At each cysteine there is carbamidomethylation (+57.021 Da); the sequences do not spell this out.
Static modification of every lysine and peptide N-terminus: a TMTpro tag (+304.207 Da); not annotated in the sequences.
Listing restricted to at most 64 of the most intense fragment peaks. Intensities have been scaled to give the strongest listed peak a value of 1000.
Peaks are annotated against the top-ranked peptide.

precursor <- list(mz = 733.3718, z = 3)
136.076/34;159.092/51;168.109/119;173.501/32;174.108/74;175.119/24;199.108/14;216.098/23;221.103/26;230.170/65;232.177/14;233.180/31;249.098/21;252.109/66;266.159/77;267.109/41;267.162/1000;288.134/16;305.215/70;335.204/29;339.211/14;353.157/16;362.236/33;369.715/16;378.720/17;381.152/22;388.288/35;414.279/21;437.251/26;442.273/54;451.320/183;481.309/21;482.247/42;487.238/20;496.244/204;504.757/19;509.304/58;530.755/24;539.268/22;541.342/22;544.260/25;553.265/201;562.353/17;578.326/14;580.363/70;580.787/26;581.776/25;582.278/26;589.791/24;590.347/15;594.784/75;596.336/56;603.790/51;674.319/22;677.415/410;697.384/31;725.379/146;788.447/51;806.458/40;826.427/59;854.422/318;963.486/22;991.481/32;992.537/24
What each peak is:
451.320: y1
580.363: y2
677.415: y3
339.211: y3 2+
806.458: y4
992.537: y5
362.236: b1
509.304: b2
596.336: b3
725.379: b4
854.422: b5
991.481: b6
496.244: b6 2+
553.265: b7 2+
603.790: b8 2+
562.353: y2-H2O
788.447: y4-H2O
578.326: b3-H2O
487.238: b6-H2O 2+
544.260: b7-H2O 2+
594.784: b8-H2O 2+
481.309: a2
697.384: a4
826.427: a5
963.486: a6
216.098: int(NT)
249.098: int(EH-H2O)
252.109: int(HN)
267.109: int(EH)
288.134: int(TW)
353.157: int(HNT)
381.152: int(EHN)
159.092: imm(W)
305.215: whole tag
Candidate: GFSEEHNTWEPEK
Conf.: high
PTMs: only the fixed ones; Theoretical neutral mass: 2197.0937 Da; Precursor mass error: -0.1 ppm; Explained intensity: 56%; Bond coverage: 12 of 12; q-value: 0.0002; Source protein: Cbx5 protein (Cbx5, B2RYU7); Position in protein: 43-55; Taxon: Rattus norvegicus

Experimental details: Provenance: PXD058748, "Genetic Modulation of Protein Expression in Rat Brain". The sample derives from Rattus norvegicus. Sample details: material: whole brain. Digestion: trypsin. Spectra were acquired by HCD fragmentation; the instrument was Orbitrap Fusion.